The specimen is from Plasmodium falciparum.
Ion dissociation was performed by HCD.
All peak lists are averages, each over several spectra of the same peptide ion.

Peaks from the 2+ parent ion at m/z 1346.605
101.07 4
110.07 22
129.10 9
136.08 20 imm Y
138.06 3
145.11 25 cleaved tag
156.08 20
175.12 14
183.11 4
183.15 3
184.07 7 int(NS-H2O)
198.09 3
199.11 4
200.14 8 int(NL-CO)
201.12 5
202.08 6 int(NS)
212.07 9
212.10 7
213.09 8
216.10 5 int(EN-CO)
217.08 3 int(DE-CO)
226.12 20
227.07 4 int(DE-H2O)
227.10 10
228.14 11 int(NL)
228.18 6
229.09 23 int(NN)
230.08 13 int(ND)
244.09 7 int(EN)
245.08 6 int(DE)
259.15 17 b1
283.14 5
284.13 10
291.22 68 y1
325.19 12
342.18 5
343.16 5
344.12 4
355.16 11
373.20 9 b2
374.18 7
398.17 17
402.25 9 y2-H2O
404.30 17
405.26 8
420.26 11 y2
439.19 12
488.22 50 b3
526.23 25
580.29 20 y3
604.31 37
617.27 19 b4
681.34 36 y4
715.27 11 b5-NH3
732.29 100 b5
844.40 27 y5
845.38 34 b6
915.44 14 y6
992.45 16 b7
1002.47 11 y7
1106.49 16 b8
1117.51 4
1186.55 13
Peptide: [iTRAQ4plex]-NNDEDIFNLENNNSAYTC[Carbamidomethyl]EK[iTRAQ4plex] 99%
Matched intensity: 64%
Bond coverage: 15 of 19
Order not shown by the fragments: L9-N13